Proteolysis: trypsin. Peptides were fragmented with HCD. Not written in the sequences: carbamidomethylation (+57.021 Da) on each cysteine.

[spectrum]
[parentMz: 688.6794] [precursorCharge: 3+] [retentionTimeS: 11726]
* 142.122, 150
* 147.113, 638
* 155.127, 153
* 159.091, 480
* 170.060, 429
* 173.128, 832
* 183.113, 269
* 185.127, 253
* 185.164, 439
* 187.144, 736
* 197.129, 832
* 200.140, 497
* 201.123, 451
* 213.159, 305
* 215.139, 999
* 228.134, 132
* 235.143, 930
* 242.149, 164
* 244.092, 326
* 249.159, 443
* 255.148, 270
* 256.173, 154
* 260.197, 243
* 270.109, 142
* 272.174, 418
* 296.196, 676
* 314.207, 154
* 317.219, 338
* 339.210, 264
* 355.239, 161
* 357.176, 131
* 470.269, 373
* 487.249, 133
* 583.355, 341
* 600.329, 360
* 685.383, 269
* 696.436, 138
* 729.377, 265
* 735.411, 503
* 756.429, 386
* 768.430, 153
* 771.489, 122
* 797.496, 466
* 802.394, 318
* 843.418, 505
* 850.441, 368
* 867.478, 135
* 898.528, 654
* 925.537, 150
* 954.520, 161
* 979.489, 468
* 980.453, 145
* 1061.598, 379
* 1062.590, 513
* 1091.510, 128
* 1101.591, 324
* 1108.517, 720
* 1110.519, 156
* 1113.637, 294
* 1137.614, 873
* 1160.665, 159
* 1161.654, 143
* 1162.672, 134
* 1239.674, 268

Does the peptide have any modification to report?
Yes. Mods: deamidation on Q5.

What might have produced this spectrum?
KAGTQ[Deamidated]IENIEEDFRDGLK
Reliability: very strong

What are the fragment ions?
y1: 147.113
y2: 260.197
y3: 317.219
y6: 735.411
y7: 850.441
y8: 979.489
y9: 1108.517
b2: 200.140
b5: 487.249
b6: 600.329
b7: 729.377
b8: 843.418
y9-NH3: 1091.510
b2-NH3: 183.113
int. IEN: 357.176

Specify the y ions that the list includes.
y1, y2, y3, y6, y7, y8 and y9.